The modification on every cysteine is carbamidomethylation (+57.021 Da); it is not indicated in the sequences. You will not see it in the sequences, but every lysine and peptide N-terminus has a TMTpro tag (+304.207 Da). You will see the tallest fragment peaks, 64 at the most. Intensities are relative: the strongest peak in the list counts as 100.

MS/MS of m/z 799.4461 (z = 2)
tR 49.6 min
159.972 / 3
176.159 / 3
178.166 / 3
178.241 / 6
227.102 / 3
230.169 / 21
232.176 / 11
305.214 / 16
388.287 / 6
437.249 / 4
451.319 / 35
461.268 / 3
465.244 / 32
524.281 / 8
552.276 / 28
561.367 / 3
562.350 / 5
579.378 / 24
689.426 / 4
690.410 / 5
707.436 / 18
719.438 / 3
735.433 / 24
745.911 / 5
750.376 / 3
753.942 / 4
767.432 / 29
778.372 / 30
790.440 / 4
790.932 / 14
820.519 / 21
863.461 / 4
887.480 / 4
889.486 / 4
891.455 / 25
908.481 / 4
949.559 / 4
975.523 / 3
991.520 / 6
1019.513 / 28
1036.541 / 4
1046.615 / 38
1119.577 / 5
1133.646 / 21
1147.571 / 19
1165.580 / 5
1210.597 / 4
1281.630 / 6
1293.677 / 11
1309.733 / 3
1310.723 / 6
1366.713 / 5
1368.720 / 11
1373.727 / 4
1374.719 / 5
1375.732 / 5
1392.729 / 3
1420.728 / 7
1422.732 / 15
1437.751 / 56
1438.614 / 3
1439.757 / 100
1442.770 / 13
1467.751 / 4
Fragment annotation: 227.102 is int. PE, 305.214 is whole tag, 437.249 is a1, 451.319 is y1, 465.244 is b1, 524.281 is a2, 552.276 is b2, 561.367 is y2-H2O, 562.350 is y2-NH3, 579.378 is y2, 689.426 is y3-H2O, 690.410 is y3-NH3, 707.436 is y3, 750.376 is a4, 778.372 is b4, 790.440 is precursor-H2O++, 790.932 is precursor-NH3++, 820.519 is y4, 863.461 is a5, 891.455 is b5, 949.559 is y5, 991.520 is a6, 1019.513 is b6, 1046.615 is y6, 1119.577 is a7, 1133.646 is y7, 1147.571 is b7
Top hit: CSPELQQK
Match confidence: firm
Formula: C56[13C]14H118N14[15N]4O21S
Monoisotopic mass: 1596.8791 Da
Backbone bonds with an ion: 7 of 7
Organism: Homo sapiens
Specificity: one end was not made by the enzyme

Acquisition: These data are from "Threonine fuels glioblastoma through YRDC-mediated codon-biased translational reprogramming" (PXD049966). organism=Homo sapiens. Sample conditions: strain: GSC456; material: glioblastoma stem cells; health: glioblastoma; fraction: 04. Cleavage enzyme: trypsin. Instrument = Orbitrap Fusion Lumos; fragmentation = HCD.